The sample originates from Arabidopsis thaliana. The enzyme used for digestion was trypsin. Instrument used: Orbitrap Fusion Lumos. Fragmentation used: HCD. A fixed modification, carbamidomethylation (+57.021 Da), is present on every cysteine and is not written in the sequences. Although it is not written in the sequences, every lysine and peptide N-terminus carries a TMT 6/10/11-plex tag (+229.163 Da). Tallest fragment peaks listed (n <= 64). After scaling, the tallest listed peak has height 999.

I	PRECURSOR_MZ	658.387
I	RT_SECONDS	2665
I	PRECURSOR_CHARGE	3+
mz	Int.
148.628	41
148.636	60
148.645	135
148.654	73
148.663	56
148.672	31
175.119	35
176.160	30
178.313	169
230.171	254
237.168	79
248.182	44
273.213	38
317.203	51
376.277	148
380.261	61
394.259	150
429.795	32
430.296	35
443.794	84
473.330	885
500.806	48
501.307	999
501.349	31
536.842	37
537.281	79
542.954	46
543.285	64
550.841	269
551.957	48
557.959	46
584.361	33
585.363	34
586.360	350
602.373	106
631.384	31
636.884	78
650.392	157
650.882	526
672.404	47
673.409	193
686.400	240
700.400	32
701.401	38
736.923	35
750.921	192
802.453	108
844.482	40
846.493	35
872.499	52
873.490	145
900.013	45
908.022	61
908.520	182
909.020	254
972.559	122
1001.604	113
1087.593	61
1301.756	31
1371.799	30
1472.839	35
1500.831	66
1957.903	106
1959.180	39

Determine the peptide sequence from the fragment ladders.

Since the precursor at m/z 658.387 has charge 3+, its neutral mass is 1972.139 Da.

y ladder (C-terminus first), start = water + proton (19.018):
y1 376.277: +357.259 = K(+229.16)
y2 473.330: +97.053 = P
y3 602.373: +129.043 = E
y4 673.409: +71.036 = A
y5 802.453: +129.044 = E
y6 873.490: +71.037 = A
y7 972.559: +99.069 = V
y8 1087.593: +115.034 = D
Step from the last y ion to MH+: 885.55 = an open gap

Take a proton (1.007) as the start and read the b series from the N-terminus:
b(n) 1001.604: +1000.597 = an open gap
b(n) 1371.799: +370.195 = an open gap
b(n) 1500.831: +129.032 = E
Taking water and the last b ion from MH+ leaves 454.30 = possibly K(+229.16) + P

Putting the steps together: [885.55 Da]DVAEAEPK. This is not a full sequence.

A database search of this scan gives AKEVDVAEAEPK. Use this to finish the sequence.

The gap of 885.55 is [TMT6plex]-AK[TMT6plex]EV, calculated 885.569.
Total: 1972.145 Da calculated, 1972.139 Da from the precursor.

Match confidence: almost certain, 99%
Labelled peaks:
230.171 → intact tag
237.168 → y2^2
273.213 → a1
376.277 → y1
394.259 → b3^2
443.794 → b4^2
473.330 → y2
501.307 → b5^2
550.841 → b6^2
584.361 → y3-H2O
586.360 → b7^2
602.373 → y3
650.882 → b8^2
673.409 → y4
686.400 → b9^2
701.401 → int(KEVD)
750.921 → b10^2
802.453 → y5
873.490 → y6
972.559 → y7
1001.604 → b5
1087.593 → y8
1371.799 → b9
1472.839 → a10
1500.831 → b10